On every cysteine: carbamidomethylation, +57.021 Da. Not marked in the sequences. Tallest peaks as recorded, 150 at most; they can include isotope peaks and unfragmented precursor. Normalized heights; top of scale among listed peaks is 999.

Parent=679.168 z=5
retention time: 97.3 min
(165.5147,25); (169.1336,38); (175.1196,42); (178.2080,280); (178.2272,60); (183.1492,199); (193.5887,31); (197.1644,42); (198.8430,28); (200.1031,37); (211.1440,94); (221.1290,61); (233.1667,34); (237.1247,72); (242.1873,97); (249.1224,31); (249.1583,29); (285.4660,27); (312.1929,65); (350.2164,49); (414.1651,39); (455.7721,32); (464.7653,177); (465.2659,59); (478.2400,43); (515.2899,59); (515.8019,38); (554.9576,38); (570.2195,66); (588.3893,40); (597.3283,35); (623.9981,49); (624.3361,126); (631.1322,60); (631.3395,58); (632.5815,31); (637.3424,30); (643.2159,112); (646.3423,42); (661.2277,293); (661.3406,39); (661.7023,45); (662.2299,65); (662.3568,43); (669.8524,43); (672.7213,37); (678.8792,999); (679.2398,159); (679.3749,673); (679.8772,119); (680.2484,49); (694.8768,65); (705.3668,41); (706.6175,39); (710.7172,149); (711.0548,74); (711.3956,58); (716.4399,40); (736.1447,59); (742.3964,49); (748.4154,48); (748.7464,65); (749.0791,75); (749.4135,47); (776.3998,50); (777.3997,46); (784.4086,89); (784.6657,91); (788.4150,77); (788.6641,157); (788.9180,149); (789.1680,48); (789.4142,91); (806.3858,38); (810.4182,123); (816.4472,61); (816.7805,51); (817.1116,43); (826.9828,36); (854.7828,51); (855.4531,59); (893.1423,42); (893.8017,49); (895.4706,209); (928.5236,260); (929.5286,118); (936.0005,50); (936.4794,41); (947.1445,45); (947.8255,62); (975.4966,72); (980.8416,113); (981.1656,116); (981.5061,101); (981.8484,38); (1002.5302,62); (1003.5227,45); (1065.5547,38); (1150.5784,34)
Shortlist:
#1 KIPITYDNGFLFIHTDKPVYTPDQSVKVR [99%]
PTMs: none
Calculated mass: 3390.7976 Da
Bond coverage: 16 of 28
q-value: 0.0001
Taxon: Macaca mulatta
Measured neutral mass: 3390.804 Da
Stretches of unproven order: K1-I2, P3-I4, D7-G9, H14-T15, D16-K17, V19-Y20, P22-Q24, S25-V28
What each peak is:
* 175.1196 = y1 +R
* 588.3893 = y5
* 928.5236 = y8 +PDQ
* 464.7653 = y8 2+
* 515.2899 = y9 2+ +T
* 646.3423 = y11 2+ +VY
* 694.8768 = y12 2+ +P
* 816.4472 = y14 2+ +DK
* 623.9981 = y16 3+ +HT
* 661.7023 = y17 3+ +I
* 1065.5547 = y18 2+ +F
* 710.7172 = y18 3+
* 748.4154 = y19 3+ +L
* 947.1445 = y24 3+
* 980.8416 = y25 3+ +T
* 242.1873 = b2 +KI
* 716.4399 = b6
* 1002.5302 = b9 +DNG
* 705.3668 = b12 2+ +FLF
* 788.4150 = b20 3+
* 350.2164 = y6-NH3 2+
* 637.3424 = y11-H2O 2+
* 312.1929 = internal PIT
* 465.2659 = y8 2+ M+1
* 711.0548 = y18 3+ M+1
* 711.3956 = y18 3+ M+2
* 748.7464 = y19 3+ M+1
* 749.0791 = y19 3+ M+2
* 749.4135 = y19 3+ M+3
* 929.5286 = y8 M+1

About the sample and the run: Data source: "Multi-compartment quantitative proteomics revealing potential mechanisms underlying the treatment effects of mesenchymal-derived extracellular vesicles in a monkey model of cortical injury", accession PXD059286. The sample derives from Macaca mulatta. Recorded for this sample: material: depleted plasma; health: cortical injury of primary motor cortex; time: 14 days after injury (before second infusion). Protease for the digest: trypsin. Instrument used: Orbitrap Fusion Lumos. Fragmentation used: HCD.